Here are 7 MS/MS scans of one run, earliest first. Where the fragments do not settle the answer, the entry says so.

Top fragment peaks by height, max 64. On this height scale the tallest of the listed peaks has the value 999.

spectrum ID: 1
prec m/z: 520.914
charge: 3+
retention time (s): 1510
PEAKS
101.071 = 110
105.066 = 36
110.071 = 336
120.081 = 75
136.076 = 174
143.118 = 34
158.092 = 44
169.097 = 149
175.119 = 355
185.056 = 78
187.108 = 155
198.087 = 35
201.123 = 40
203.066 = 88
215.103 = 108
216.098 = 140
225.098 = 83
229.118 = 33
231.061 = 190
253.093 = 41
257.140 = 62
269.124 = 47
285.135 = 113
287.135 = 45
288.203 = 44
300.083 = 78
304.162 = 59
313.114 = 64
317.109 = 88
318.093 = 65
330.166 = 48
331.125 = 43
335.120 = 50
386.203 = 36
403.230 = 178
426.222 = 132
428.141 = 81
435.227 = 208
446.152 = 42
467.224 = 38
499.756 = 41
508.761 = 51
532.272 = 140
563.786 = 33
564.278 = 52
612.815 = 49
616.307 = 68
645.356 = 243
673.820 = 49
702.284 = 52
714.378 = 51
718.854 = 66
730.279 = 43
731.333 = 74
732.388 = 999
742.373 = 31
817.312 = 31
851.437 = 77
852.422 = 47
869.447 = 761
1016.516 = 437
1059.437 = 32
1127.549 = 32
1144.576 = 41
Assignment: VDDSQFHSLEVER
How sure: 99%
PTMs: none; Formula: C66H101N19O25; Calculated mass: 1559.7216 Da; Matched intensity: 86%; Species: Scylla paramamosain; Precursor neutral mass: 1559.720 Da; Stretches of unproven order: none
Peak labels: 175.119 y1, 304.162 y2, 403.230 y3, 532.272 y4, 645.356 y5, 732.388 y6, 869.447 y7, 435.227 y7 2+, 1016.516 y8, 508.761 y8 2+, 1144.576 y9, 616.307 y10 2+, 673.820 y11 2+, 731.333 y12 2+, 215.103 b2, 158.092 y1-NH3, 287.135 y2-NH3, 386.203 y3-NH3, 714.378 y6-H2O, 851.437 y7-H2O, 852.422 y7-NH3, 426.222 y7-H2O 2+, 499.756 y8-H2O 2+, 1127.549 y9-NH3, 563.786 y9-H2O 2+, 564.278 y9-NH3 2+, 187.108 a2, 185.056 DS-H2O internal, 198.087 SQ-H2O internal, 201.123 SL internal, 203.066 DS internal, 216.098 SQ internal, 225.098 HS internal, 229.118 EV internal, 231.061 DD internal, 257.140 FH-CO internal, 285.135 FH internal, 300.083 DDS-H2O internal, 313.114 DSQ-H2O internal, 318.093 DDS internal, 330.166 SLE internal, 331.125 DSQ internal, 446.152 DDSQ internal, 467.224 HSLE internal, 101.071 immonium Q, 110.071 immonium H, 120.081 immonium F

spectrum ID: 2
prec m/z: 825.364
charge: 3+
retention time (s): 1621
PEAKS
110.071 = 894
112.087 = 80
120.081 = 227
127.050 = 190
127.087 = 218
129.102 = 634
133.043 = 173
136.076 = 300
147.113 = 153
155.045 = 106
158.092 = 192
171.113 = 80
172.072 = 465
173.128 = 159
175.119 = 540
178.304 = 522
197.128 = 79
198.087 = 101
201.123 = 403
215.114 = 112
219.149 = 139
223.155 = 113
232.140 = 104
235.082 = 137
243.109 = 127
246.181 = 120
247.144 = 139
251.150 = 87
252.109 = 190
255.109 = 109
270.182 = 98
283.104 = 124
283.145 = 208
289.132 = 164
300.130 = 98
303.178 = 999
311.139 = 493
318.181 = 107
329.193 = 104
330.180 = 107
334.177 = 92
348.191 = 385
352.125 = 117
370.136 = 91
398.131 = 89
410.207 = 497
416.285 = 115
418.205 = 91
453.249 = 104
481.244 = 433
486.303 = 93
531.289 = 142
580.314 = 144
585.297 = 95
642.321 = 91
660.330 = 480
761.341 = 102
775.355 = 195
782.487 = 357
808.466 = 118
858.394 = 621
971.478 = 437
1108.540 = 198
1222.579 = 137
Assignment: GNAGSC[Carbamidomethyl]KDGGNAVNHLM[Oxidation]DELDAGR
How sure: 90%
PTMs: carbamidomethylation on C6 and oxidation on M17; Formula: C96H156N34O39S2; Calculated mass: 2473.0710 Da; Matched intensity: 44%; Precursor neutral mass: 2473.070 Da; Stretches of unproven order: G1-N2, S5-M17
Peak labels: 175.119 y1, 232.140 y2, 303.178 y3, 418.205 y4, 531.289 y5, 660.330 y6, 775.355 y7, 172.072 b2, 243.109 b3, 300.130 b4, 158.092 y1-NH3, 642.321 y6-H2O, 858.394 y8-CH4SO, 971.478 y9-CH4SO, 1108.540 y10-CH4SO, 1222.579 y11-CH4SO, 155.045 b2-NH3, 283.104 b4-NH3, 370.136 b5-NH3, 215.114 a3, 110.071 immonium H, 112.087 immonium R-NH3, 133.043 immonium C(cam)

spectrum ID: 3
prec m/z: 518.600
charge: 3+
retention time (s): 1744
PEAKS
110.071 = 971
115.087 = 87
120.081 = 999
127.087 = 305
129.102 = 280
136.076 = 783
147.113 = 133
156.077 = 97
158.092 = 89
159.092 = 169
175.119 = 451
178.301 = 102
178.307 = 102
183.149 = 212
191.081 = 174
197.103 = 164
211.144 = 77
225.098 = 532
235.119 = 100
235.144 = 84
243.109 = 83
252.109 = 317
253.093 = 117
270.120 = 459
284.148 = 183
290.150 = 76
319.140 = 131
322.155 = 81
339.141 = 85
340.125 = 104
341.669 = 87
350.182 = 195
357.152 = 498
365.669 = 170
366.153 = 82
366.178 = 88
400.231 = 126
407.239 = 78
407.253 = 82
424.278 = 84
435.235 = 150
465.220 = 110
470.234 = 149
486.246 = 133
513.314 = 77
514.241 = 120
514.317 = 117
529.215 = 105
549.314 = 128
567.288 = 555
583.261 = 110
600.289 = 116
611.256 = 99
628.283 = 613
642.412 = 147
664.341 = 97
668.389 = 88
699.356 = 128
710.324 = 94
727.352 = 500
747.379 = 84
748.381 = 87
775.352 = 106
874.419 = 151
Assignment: VYNHNVFIPISHN
How sure: 99%
PTMs: none; Formula: C72H104N20O19; Calculated mass: 1552.7787 Da; Matched intensity: 66%; Species: Scylla paramamosain; Precursor neutral mass: 1552.778 Da; Stretches of unproven order: V1-H4, H12-N13
Peak labels: 270.120 y2, 357.152 y3, 470.234 y4, 567.288 y5, 284.148 y5 2+, 514.241 b4, 628.283 b5, 727.352 b6, 874.419 b7, 252.109 y2-H2O, 253.093 y2-NH3, 339.141 y3-H2O, 340.125 y3-NH3, 611.256 b5-NH3, 710.324 b6-NH3, 235.144 a2, 486.246 a4, 600.289 a5, 699.356 a6, 183.149 IP-CO internal, 197.103 SH-CO internal, 211.144 IP internal, 225.098 SH internal, 366.153 NHN internal, 435.235 PISH internal, 465.220 NHNV internal, 529.215 YNHN internal, 110.071 immonium H, 120.081 immonium F, 136.076 immonium Y

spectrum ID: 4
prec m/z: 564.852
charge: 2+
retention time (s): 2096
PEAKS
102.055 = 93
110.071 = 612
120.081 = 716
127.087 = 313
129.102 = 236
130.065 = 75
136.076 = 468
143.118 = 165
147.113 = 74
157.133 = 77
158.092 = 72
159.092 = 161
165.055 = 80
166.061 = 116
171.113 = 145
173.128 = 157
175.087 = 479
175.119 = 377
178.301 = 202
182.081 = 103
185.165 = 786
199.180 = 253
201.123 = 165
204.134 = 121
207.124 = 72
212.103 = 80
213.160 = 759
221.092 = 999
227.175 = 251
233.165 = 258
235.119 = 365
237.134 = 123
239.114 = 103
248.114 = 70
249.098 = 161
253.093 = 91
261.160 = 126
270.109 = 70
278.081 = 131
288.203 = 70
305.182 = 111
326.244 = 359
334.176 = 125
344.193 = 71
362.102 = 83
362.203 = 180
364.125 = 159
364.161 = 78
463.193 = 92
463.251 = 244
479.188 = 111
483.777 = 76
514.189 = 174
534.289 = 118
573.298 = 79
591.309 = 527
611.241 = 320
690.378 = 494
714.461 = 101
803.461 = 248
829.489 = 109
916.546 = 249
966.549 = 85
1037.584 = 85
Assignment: VILLVGATGTGK
How sure: 99%
PTMs: none; Formula: C51H93N13O15; Calculated mass: 1127.6914 Da; Matched intensity: 33%; Species: Scylla paramamosain; Precursor neutral mass: 1127.689 Da; Stretches of unproven order: V1-I2
Peak labels: 147.113 y1, 204.134 y2, 305.182 y3, 362.203 y4, 463.251 y5, 534.289 y6, 591.309 y7, 690.378 y8, 803.461 y9, 916.546 y10, 213.160 b2, 326.244 b3, 129.102 y1-H2O, 344.193 y4-H2O, 573.298 y7-H2O, 185.165 a2

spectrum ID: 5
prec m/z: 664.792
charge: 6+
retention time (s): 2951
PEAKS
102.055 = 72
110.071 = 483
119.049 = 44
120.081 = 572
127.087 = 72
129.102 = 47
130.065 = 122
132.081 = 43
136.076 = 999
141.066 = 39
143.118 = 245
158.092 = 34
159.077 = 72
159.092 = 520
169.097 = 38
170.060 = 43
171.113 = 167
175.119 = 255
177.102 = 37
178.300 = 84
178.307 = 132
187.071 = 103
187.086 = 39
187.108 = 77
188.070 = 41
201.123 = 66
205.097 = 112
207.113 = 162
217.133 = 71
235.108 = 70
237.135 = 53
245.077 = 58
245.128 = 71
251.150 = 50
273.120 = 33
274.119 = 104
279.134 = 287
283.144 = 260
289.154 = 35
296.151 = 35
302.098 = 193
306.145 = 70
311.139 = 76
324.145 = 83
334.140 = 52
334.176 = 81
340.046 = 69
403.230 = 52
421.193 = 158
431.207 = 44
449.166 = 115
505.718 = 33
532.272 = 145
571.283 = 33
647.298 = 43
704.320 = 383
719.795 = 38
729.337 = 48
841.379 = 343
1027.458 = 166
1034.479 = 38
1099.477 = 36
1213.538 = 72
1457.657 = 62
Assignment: VAYFGEDIGM[Oxidation]NSHHVHWHMDFPFWWHGDEIDR
How sure: 65%
Alternatives: VAYFGEDIGMNSHHVHWHM[Oxidation]DFPFWWHGDEIDR, probability 25%
The peaks do not settle the modification site.
Precursor neutral mass: 3982.708 Da
Peak labels, taking the likeliest candidate: 175.119 y1, 403.230 y3, 532.272 y4, 647.298 y5, 704.320 y6, 841.379 y7, 421.193 y7 2+, 1027.458 y8, 1457.657 y11, 729.337 y11 2+, 171.113 b2, 334.176 b3, 1099.477 b10, 158.092 y1-NH3, 273.120 y2-NH3, 505.718 y8-NH3 2+, 143.118 a2, 159.077 GE-CO internal, 177.102 FG-CO internal, 187.071 GE internal, 205.097 FG internal, 207.113 AY-CO internal, 217.133 FP-CO internal, 235.108 AY internal, 237.135 HV internal, 245.077 ED internal, 245.128 FP internal, 283.144 YF-CO internal, 296.151 HW-CO internal, 302.098 GED internal, 311.139 YF internal, 324.145 HW internal, 334.140 FGE internal, 431.207 PFW internal, 449.166 FGED internal, 102.055 immonium E, 110.071 immonium H, 120.081 immonium F, 136.076 immonium Y, 159.092 immonium W

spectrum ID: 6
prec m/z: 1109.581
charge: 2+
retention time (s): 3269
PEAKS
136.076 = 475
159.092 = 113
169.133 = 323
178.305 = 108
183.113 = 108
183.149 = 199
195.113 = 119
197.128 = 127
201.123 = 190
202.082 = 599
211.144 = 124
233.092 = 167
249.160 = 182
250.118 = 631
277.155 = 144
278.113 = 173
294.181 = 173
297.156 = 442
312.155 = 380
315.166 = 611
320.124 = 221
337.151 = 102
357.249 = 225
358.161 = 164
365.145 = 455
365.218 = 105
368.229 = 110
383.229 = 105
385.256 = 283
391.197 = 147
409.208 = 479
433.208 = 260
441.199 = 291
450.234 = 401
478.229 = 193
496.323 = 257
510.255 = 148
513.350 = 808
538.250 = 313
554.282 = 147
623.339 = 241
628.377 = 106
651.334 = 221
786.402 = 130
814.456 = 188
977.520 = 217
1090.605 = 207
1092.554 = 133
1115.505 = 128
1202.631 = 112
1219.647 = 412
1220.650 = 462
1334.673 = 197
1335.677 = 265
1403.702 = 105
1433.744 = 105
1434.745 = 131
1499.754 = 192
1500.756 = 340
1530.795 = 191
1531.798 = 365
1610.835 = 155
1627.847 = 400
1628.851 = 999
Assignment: LSNYLPPVDELYWDRPIK
How sure: 99%
PTMs: none; Formula: C105H156N24O29; Calculated mass: 2217.1470 Da; Matched intensity: 57%; Precursor neutral mass: 2217.147 Da; Stretches of unproven order: L1-S2, P16-K18
Peak labels: 357.249 y3, 513.350 y4, 628.377 y5, 814.456 y6, 977.520 y7, 1090.605 y8, 1219.647 y9, 1334.673 y10, 1433.744 y11, 1530.795 y12, 1627.847 y13, 201.123 b2, 315.166 b3, 478.229 b4, 496.323 y4-NH3, 183.113 b2-H2O, 297.156 b3-H2O, 450.234 a4, 294.181 PPV internal, 312.155 PVD internal, 358.161 DEL internal, 365.145 SNY internal, 391.197 NYL internal, 409.208 PPVD internal, 441.199 PVDE internal, 538.250 PPVDE internal, 554.282 PVDEL internal, 651.334 PPVDEL internal, 136.076 immonium Y, 159.092 immonium W, 1220.650 y9 iso1, 1335.677 y10 iso1, 1434.745 y11 iso1

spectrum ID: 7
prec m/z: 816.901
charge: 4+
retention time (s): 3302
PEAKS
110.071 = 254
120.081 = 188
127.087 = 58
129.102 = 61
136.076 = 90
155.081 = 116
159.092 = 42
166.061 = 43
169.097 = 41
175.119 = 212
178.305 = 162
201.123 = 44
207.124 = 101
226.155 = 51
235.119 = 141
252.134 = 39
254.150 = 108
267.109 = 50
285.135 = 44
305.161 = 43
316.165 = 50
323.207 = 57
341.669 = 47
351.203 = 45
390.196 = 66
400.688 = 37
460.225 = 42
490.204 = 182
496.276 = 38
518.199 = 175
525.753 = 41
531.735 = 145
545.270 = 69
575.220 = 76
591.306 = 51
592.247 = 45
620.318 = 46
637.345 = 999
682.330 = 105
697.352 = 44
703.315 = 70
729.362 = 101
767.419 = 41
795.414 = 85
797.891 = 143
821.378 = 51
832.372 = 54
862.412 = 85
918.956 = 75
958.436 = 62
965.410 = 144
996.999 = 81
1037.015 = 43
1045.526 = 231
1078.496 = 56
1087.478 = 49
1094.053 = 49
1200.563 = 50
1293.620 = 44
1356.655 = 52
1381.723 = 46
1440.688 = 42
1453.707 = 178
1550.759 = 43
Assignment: [Gln->pyro-Glu]-QGDPHGKFDLPPGVLEHFETATRDPAFFR
How sure: 99%
PTMs: cyclisation to pyroglutamate on the N-terminus; Formula: C150H214N40O43; Calculated mass: 3263.5788 Da; Matched intensity: 72%; Precursor neutral mass: 3263.575 Da; Stretches of unproven order: Q1-H5, F8-D9, G13-V14, F18-E19, T20-D24, P25-F28
Peak labels: 175.119 y1, 637.345 y5, 591.306 y10 2+, 729.362 y12 2+, 797.891 y13 2+, 862.412 y14 2+, 918.956 y15 2+, 996.999 y17 2+, 1045.526 y18 2+, 697.352 y18 3+, 1094.053 y19 2+, 518.199 b5, 575.220 b6, 703.315 b7, 965.410 b9, 1078.496 b10, 305.161 y2-NH3, 620.318 y5-NH3, 1293.620 y11-NH3, 1440.688 y12-NH3, 1037.015 y18-NH3 2+, 832.372 b8-H2O, 490.204 a5, 127.087 PG-CO internal, 155.081 PG internal, 169.097 PA internal, 207.124 PH-CO internal, 235.119 PH internal, 252.134 PPG internal, 254.150 PGV internal, 267.109 EH internal, 285.135 HF internal, 316.165 PAF internal, 351.203 PPGV internal, 496.276 PGVLE internal, 682.330 PHGKFD internal, 110.071 immonium H, 120.081 immonium F

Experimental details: The origin of the sample is Scylla paramamosain. Label-free proteomics of mud crab gills to study responses to low (5 ppt) and high (33 ppt) salinity compared with 25 ppt control, after 6 hours and 10 days of exposure. Three individuals per group were sampled. The enzyme used for digestion was trypsin. MS2 spectra: HCD, acquired on Orbitrap Fusion Lumos.